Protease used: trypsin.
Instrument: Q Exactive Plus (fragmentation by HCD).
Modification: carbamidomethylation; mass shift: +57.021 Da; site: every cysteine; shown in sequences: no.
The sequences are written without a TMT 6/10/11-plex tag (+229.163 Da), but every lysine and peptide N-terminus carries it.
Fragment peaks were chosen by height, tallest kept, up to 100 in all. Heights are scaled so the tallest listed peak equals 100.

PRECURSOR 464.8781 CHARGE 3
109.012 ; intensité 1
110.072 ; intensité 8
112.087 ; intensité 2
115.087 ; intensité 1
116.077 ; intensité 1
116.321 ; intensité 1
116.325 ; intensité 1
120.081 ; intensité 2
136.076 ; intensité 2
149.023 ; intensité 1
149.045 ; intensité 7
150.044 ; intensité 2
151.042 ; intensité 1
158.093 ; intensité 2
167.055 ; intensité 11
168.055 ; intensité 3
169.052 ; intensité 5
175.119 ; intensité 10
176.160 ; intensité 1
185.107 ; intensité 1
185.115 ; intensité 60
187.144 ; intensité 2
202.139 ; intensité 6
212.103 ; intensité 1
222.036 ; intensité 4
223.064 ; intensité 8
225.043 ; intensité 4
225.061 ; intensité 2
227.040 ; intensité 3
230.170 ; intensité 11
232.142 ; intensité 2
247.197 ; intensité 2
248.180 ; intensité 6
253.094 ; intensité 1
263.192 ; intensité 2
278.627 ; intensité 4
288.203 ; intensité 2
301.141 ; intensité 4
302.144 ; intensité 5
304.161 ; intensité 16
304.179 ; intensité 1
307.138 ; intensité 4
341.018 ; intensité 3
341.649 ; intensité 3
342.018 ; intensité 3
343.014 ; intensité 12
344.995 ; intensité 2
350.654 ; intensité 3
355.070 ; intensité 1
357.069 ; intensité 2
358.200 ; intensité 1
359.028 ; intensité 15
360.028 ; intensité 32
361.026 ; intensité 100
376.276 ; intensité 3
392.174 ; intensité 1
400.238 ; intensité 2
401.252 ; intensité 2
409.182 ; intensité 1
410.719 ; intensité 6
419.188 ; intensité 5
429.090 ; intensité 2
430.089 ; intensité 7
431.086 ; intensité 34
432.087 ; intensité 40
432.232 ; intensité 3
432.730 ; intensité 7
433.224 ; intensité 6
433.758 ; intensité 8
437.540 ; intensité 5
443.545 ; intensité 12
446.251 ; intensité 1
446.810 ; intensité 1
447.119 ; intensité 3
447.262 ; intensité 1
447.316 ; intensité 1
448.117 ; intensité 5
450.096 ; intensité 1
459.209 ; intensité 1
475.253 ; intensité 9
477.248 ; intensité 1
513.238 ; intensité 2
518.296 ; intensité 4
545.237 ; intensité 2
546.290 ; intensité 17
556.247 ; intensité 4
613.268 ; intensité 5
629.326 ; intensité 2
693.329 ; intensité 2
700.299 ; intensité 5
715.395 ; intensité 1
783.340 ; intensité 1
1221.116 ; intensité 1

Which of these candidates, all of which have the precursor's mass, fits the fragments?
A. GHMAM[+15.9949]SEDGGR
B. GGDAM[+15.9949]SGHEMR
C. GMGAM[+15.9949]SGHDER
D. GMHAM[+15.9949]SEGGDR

C. The b and y ions that match come to 2 for A, 1 for B, 13 for C and 1 for D.

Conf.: firm, 99%
Peak labels: y1 175.119; y2 304.161; y3 419.188; y4 556.247; y4++ 278.627; y5 613.268; y5++ 307.138; y6 700.299; y6++ 350.654; b3 475.253; b4 546.290; b5 693.329; b9++ 545.237; y1-NH3 158.093; y6-H2O++ 341.649; y7-CH4SO 783.340; b5-CH4SO 629.326; a3 447.262; a4 518.296; parent-CH4SO+++ 443.545; Imm-H 110.072; Imm-R-NH3 112.087; intact tag 230.170